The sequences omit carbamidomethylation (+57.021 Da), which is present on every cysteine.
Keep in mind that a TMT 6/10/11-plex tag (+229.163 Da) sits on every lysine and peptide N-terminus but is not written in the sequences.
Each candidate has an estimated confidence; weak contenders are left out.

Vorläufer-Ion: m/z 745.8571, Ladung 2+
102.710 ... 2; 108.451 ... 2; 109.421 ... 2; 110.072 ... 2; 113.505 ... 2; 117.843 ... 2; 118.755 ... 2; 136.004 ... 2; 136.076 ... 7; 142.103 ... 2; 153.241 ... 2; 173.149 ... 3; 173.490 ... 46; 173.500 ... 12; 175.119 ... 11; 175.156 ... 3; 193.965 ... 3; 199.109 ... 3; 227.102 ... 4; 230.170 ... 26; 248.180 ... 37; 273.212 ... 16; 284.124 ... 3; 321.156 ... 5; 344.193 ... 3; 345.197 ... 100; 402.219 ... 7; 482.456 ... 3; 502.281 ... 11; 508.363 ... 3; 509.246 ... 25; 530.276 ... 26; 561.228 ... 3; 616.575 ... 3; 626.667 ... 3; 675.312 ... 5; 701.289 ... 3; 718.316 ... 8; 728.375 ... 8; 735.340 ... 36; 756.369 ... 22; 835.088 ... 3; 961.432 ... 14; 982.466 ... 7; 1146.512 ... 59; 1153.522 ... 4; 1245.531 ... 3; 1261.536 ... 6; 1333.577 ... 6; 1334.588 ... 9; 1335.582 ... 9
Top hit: N[+0.9840]GQPEPEGNYR
ID confidence: 0.99
PTMs: deamidation on N1
Formula: C60[13C]4H96N17[15N]O23
Theoretical neutral mass: 1489.7000 Da
Bond coverage: 7 of 10
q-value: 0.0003
Precursor neutral mass: 1489.700 Da
Stretches of unproven order: P4-E5, P6-E7, G8-N9
Peak assignments: 175.119 y1 +R, 509.246 y4 +GNY, 735.340 y6 +PE, 961.432 y8 +PE, 1146.512 y10 +GQ, 345.197 b1 +N[+0.9840], 402.219 b2 +G, 530.276 b3 +Q, 756.369 b5 +PE, 982.466 b7 +PE, 1153.522 b9 +GN, 321.156 y2-NH3, 718.316 y6-NH3, 502.281 a3, 728.375 a5, 199.109 internal PE-CO, 227.102 internal PE, 284.124 internal PEG, 561.228 internal PEGNY, 136.076 immonium Y, 230.170 tag ion

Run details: The sample comes from Sus scrofa domesticus. The sample: strain: Large White; material: myocardial tissue. The digest was prepared with trypsin. Peptides were fragmented with HCD and the spectra were recorded on Orbitrap Fusion.